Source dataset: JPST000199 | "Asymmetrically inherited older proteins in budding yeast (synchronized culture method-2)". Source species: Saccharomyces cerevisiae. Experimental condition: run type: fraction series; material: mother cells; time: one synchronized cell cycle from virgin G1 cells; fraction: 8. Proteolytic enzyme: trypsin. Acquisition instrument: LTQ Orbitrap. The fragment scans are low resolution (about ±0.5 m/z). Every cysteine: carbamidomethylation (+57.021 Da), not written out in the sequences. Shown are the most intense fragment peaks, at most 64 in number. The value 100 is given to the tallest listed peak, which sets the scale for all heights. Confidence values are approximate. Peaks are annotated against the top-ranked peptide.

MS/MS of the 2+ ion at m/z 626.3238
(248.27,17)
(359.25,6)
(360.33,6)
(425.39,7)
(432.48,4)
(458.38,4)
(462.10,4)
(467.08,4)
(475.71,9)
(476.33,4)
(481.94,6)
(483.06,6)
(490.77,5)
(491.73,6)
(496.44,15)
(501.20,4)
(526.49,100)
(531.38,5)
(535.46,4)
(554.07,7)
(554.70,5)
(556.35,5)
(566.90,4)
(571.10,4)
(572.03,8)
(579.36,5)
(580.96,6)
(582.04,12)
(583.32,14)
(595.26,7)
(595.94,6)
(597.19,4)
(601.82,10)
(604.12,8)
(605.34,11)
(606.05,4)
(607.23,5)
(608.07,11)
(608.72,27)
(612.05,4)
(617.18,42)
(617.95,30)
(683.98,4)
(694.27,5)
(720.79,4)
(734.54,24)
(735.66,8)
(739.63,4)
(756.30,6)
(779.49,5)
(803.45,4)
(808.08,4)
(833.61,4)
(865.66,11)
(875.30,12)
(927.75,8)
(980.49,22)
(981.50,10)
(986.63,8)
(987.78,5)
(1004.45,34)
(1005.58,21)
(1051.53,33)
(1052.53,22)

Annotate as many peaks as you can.
496.44 is y4 | 734.54 is y6 | 865.66 is y7 | 980.49 is y8 | 1051.53 is y9 | 526.49 is y9^2 | 756.30 is b7 | 617.18 is precursor-H2O^2 | 735.66 is y6 13C | 981.50 is y8 13C | 1052.53 is y9 13C

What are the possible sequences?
{"SIADMTHLETK[Label:13C(6)]": 0.98}

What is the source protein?
E3 ubiquitin-protein ligase BRE1 (BRE1, Q07457), residues 581 to 591.

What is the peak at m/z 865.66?
At m/z 865.66 the ion is y7, which denotes the last 7 residues (MTHLETK), charge 1+.

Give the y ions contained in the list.
y4, y6, y7, y8 and y9.

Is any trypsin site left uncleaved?
None.